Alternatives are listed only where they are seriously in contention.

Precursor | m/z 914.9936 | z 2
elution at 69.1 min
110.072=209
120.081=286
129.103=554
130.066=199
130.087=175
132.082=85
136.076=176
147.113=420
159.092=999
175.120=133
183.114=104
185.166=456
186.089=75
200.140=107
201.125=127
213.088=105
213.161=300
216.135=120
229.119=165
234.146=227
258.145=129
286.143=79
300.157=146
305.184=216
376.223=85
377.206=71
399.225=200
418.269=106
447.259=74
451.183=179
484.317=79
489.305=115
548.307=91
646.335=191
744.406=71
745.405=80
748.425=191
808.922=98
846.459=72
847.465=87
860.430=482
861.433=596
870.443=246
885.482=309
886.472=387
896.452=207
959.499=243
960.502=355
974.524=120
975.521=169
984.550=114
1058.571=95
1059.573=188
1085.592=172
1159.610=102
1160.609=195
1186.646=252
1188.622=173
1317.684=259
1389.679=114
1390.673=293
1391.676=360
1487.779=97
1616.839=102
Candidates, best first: {"IVEGLMTTVHSLTATQK": "50%", "IVEGLMTTVHSITATQK": "50%"}
Matched peaks (top candidate):
110.072	imm H
129.103	y1-H2O
130.087	y1-NH3
147.113	y1
185.166	a2
213.161	b2
258.145	y2-NH3
286.143	internal VEG
300.157	internal EGL
376.223	y3
399.225	b4
447.259	y4
548.307	y5
744.406	b7
748.425	y7
808.922	y15(2+)
885.482	y8
984.550	y9
1085.592	y10
1186.646	y11
1317.684	y12
1487.779	y14
1616.839	y15

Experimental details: For digestion, trypsin was used. How were the ions fragmented? By HCD.